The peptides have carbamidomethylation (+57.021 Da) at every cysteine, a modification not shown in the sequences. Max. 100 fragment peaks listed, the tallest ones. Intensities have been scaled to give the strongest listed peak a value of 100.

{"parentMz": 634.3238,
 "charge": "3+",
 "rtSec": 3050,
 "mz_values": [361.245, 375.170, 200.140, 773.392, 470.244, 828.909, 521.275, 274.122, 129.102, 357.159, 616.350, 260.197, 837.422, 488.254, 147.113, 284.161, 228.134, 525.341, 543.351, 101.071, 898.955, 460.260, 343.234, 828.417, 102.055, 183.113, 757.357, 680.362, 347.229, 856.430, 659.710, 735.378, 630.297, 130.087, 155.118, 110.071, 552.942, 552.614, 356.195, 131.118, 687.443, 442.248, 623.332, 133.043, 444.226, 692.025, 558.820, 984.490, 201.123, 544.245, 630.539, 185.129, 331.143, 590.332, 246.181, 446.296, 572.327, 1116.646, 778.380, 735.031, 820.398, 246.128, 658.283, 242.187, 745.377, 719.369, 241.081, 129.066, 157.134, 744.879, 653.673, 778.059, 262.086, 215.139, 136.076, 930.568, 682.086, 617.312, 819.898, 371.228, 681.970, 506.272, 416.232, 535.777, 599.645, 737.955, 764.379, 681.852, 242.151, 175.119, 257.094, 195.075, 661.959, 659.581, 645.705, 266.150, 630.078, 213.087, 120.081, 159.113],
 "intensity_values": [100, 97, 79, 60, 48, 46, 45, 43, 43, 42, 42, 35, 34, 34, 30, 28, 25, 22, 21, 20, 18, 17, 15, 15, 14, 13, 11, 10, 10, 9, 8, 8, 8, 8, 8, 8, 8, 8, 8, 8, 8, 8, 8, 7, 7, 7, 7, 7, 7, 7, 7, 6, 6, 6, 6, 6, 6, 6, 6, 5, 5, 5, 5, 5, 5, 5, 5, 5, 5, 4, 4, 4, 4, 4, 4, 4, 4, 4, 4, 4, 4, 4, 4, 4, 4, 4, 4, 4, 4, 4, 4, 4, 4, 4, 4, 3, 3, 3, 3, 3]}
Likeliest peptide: NLQGENEGEDKGAIVTVK
Confidence: firm, 99%
Alternative assignments: none found
Modifications: none | Error: -2.2 ppm | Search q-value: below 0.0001
Assignments: 101.071 = imm. Q, 102.055 = imm. E, 129.102 = y1-H2O, 130.087 = y1-NH3, 147.113 = y1, 200.140 = a2, 215.139 = y4-NH3^2+, 228.134 = b2, 242.151 = int GAI, 246.181 = y2, 347.229 = y3, 356.195 = b3, 446.296 = y4, 558.820 = y11^2+, 623.332 = y12^2+, 680.362 = y13^2+, 687.443 = y7, 744.879 = y14^2+, 745.377 = y14^2+ isotope, 764.379 = y15-H2O^2+, 773.392 = y15^2+, 819.898 = b16-NH3^2+, 820.398 = b16-NH3^2+ isotope, 828.417 = y16-H2O^2+, 828.909 = y16-NH3^2+, 837.422 = y16^2+, 930.568 = y9, 1116.646 = y11

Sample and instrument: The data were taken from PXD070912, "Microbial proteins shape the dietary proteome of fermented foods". Protein cleavage by trypsin. Tandem mass spectra were obtained on Orbitrap Exploris 480 by means of HCD fragmentation.